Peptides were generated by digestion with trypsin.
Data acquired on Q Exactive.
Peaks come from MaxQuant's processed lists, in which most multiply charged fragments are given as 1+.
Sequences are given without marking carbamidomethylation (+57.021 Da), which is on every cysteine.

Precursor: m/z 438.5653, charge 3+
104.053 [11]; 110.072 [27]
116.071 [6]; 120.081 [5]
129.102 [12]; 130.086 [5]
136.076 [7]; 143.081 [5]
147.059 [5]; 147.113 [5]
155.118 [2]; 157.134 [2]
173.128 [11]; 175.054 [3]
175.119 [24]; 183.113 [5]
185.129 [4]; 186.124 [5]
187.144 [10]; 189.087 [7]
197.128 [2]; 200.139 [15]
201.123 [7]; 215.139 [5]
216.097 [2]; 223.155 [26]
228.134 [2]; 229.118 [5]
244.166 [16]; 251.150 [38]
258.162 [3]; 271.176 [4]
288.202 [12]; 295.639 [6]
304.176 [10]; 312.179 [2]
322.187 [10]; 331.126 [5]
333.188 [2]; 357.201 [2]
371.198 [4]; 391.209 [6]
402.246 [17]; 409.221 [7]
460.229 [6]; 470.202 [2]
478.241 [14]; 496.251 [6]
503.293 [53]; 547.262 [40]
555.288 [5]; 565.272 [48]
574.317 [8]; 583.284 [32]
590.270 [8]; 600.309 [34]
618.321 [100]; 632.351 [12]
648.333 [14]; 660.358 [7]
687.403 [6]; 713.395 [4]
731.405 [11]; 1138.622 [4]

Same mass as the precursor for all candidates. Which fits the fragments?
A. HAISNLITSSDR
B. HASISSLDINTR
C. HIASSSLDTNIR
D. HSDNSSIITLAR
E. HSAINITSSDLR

(C)

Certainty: high, 99%
Matched peaks: 110.07 -> Imm-H; 157.13 -> internal-IA-CO; 173.13 -> internal-SL-CO; 175.12 -> y_1; 183.11 -> internal-SL-H2O; 185.13 -> internal-IA; 200.14 -> internal-NI-CO; 201.12 -> internal-SL; 216.10 -> internal-TN; 223.16 -> a_2; 228.13 -> internal-NI; 229.12 -> internal-LD; 251.15 -> b_2; 271.18 -> y_2-NH3; 288.20 -> y_2; 304.18 -> b_3-H2O; 322.19 -> b_3; 331.13 -> internal-DTN; 357.20 -> y_6-H2O++; 391.21 -> b_4-H2O; 402.25 -> y_3; 409.22 -> b_4; 478.24 -> b_5-H2O; 496.25 -> b_5; 503.29 -> y_4; 555.29 -> a_6; 565.27 -> b_6-H2O; 583.28 -> b_6; 600.31 -> y_5-H2O; 618.32 -> y_5; 713.40 -> y_6-H2O; 731.41 -> y_6